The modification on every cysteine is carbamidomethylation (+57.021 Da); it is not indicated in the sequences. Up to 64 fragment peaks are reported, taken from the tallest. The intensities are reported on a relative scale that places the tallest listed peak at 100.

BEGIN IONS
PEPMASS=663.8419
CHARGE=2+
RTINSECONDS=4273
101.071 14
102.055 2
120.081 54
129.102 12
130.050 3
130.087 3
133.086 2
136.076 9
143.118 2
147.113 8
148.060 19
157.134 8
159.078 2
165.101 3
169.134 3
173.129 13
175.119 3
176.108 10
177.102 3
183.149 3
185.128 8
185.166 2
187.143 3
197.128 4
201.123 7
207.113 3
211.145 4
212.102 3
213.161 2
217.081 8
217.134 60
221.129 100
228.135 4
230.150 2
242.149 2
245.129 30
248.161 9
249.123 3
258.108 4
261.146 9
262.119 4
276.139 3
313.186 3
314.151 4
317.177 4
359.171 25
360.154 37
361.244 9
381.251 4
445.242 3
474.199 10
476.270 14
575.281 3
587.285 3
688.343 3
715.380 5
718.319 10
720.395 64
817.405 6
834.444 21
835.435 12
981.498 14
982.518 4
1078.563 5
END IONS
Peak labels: y1 +K at 147.113, y2 +T at 248.161, y3 +L at 361.244, y4 +D at 476.270, y6 +PF at 720.395, y7 +N at 834.444, y8 +F at 981.498, y9 +P at 1078.563, b2 +TF at 249.123, y1-H2O at 129.102, y1-NH3 at 130.087, y2-H2O at 230.150, y7-NH3 at 817.405, a2 at 221.129, int(NP) at 212.102, int(FP-CO) at 217.134, int(FP) at 245.129, int(FN) at 262.119, int(PFN) at 359.171, int(PFD) at 360.154, int(NPFD) at 474.199, int(PFNPFD) at 718.319, imm F at 120.081
Peptide call: TFPFNPFDLTK 0.99
Modifications: none
Calculated mass: 1325.6656 Da
Mass error: +2.8 ppm
Explained intensity: 71%
Bonds covered: 8 of 10
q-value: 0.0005
Protein match: Catalase (Cat, P24270)
Peptide ends: one end was not made by the enzyme

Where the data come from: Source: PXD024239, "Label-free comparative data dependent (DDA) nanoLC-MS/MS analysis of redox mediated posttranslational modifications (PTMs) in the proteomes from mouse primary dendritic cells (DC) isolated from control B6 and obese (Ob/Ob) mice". Taxonomy: Mus musculus. The study asks whether obesity and type 2 diabetes-like metabolic conditions increase glycation, glycoxidation and carbonylation of proteins in antigen presenting cells. Dendritic cells were isolated from leptin-deficient Ob/Ob mice and age-matched C57BL/6 controls in biological triplicates, and label-free bottom-up proteomics mapped redox-mediated post-translational modifications. The sample was digested using trypsin. The spectra were recorded on Q Exactive HF.